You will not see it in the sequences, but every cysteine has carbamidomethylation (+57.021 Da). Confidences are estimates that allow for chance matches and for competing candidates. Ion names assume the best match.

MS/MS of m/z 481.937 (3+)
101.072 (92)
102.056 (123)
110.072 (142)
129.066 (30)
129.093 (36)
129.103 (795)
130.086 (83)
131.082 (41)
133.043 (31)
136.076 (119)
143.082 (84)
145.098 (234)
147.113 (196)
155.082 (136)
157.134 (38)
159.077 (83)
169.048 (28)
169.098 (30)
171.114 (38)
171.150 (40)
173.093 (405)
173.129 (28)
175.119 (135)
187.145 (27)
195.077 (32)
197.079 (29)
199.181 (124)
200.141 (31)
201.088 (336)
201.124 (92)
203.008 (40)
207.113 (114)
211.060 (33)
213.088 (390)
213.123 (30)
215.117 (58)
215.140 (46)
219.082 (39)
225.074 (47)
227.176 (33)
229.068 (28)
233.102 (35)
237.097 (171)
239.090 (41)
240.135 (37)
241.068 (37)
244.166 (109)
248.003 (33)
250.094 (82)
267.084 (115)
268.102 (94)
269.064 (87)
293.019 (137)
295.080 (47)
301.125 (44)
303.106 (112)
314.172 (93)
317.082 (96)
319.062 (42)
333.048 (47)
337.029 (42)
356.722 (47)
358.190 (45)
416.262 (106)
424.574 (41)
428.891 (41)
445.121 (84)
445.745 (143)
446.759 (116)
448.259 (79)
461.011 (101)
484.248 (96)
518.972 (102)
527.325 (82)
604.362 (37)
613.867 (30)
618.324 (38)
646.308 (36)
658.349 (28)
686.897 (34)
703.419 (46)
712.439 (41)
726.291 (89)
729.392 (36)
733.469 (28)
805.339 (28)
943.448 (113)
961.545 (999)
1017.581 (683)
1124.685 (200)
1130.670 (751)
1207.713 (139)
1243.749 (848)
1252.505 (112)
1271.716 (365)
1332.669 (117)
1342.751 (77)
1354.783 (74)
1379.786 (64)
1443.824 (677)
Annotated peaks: 129.103 (y1-H2O), 173.093 (b2), 1271.716 (y13), 145.098 (a2), 1124.685 (y12), 147.113 (y1), 1207.713 (y13-CH4SO), 155.082 (b2-H2O), 244.166 (y2), 130.086 (y1-NH3), 527.325 (y11 2+), 448.259 (y14 3+), 1342.751 (y14), 356.722 (y7 2+), 424.574 (y13 3+), 712.439 (y7)
Shortlist:
  TAM(ox)AAAKAPTKAAPK, probability 99%
Modified residues: oxidation on M3; Chemical formula: C62H110N18O19S; Calculated monoisotopic mass: 1442.7915 Da; Explained intensity: 24%; Bonds covered: 7 of 14; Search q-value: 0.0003; Residues whose order the peaks leave open: A5-A8, P9-A13

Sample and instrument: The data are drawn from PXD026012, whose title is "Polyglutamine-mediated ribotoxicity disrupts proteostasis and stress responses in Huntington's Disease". Organisms in this study: Homo sapiens and Mus musculus. The sample: method: HCD, Orbitrap MS/MS peak list (MaxQuant). The protease here was trypsin. The peak lists were processed by MaxQuant, which moves fragments of known charge to their 1+ m/z.